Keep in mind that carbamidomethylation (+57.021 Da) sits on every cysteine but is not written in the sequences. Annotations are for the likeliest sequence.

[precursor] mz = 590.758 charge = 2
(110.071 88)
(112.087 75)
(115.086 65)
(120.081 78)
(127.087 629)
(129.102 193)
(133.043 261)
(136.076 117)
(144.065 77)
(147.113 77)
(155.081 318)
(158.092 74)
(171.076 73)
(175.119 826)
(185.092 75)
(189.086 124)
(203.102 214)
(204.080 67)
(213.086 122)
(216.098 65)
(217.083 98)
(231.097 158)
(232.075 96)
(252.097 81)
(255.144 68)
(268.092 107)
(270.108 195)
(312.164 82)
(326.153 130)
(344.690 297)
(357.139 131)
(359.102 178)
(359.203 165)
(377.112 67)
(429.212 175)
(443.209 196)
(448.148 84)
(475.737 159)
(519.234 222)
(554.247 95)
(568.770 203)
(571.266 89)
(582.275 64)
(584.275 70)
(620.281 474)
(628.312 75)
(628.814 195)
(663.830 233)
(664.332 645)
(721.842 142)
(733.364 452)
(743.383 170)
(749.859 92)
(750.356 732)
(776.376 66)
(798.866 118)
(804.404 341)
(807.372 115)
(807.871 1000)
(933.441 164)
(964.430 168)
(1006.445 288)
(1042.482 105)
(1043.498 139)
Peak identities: imm. R-NH3 (112.087) | imm. C(cam) (133.043) | y1-NH3+ (158.092) | y1+ (175.119) | a2+ (189.086) | b2+ (217.083) | b3-H2O+ (359.102) | y3+ (359.203) | b3+ (377.112) | b4+ (448.148) | y4+ (519.234) | y5+ (620.281) | y6+ (733.364) | y7+ (804.404) | y8+ (964.430)
Sequence: DTCALTCPSR
Est. probability: 0.99
Also possible: none in contention
PTMs: only the fixed ones
Molecular formula: C45H77N15O18S2
Theoretical neutral mass: 1179.5012 Da
Matched intensity: 29%
Backbone bonds with an ion: 7 of 9
Taxon: Homo sapiens
Observed mass: 1179.501 Da
Order not shown by the fragments: D1-T2, P8-S9

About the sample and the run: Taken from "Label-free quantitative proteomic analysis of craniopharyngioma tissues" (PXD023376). The specimen is from Homo sapiens. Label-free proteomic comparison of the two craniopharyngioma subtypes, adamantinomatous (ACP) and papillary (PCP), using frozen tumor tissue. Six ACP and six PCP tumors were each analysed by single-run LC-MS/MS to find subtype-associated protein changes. Frozen tumor tissue digested with trypsin; label-free nanoLC-MS/MS on Ultimate 3000 RSLC with EASY-Spray C18 50 cm column coupled to Q Exactive Plus, data-dependent top-15 HCD acquisition. Recorded for this sample: material: tumor tissue; clinical group: adamantinomatous craniopharyngioma. The enzyme used for digestion was trypsin. Instrument = Q Exactive Plus; fragmentation = HCD.